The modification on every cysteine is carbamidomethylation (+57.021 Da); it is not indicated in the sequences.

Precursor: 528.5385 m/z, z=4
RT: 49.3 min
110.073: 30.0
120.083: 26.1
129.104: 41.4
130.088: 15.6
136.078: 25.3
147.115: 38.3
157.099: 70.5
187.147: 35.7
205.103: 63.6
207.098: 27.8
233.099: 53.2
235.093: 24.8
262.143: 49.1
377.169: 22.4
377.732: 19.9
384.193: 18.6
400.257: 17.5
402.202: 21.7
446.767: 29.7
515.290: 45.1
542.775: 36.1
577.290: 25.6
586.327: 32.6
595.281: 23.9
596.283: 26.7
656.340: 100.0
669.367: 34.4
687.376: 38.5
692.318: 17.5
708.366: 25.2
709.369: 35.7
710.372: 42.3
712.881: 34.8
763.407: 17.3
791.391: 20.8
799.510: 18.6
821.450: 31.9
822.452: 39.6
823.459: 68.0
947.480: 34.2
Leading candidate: KGDTIATIGGLHGVVDSIDDK [0.99]
Calculated monoisotopic mass: 2110.0906 Da; Explained intensity: 54%; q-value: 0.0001; Protein: Component of the preprotein translocase (yajC, A0A291BVQ8); Protein positions: 38-58; Neutral mass: 2110.125 Da; Order taken from the database: K1-T4, G9-L11, G13-V14, S17-I18
What each peak is:
110.073: 30.0 (immonium H)
120.083: 26.1 (?)
129.104: 41.4 (y1-H2O)
130.088: 15.6 (y1-NH3)
136.078: 25.3 (?)
147.115: 38.3 (y1)
157.099: 70.5 (internal GV)
187.147: 35.7 (?)
205.103: 63.6 (?)
207.098: 27.8 (?)
233.099: 53.2 (?)
235.093: 24.8 (?)
262.143: 49.1 (y2)
377.169: 22.4 (y3)
377.732: 19.9 (?)
384.193: 18.6 (b4-H2O)
400.257: 17.5 (?)
402.202: 21.7 (b4)
446.767: 29.7 (?)
515.290: 45.1 (b5)
542.775: 36.1 (y10++)
577.290: 25.6 (y5)
586.327: 32.6 (b6)
595.281: 23.9 (?)
596.283: 26.7 (?)
656.340: 100.0 (y13++)
669.367: 34.4 (b7-H2O)
687.376: 38.5 (b7)
692.318: 17.5 (y6)
708.366: 25.2 (?)
709.369: 35.7 (?)
710.372: 42.3 (?)
712.881: 34.8 (y14++)
763.407: 17.3 (y15++)
791.391: 20.8 (y7)
799.510: 18.6 (?)
821.450: 31.9 (?)
822.452: 39.6 (?)
823.459: 68.0 (?)
947.480: 34.2 (y9)

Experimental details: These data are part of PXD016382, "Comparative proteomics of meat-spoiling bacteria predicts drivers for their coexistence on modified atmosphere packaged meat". Sample conditions: material: bacterial cells; medium: meat simulation medium; time: exponential growth phase. Digestion enzyme: trypsin. Which instrument and fragmentation? Q Exactive HF-X and HCD.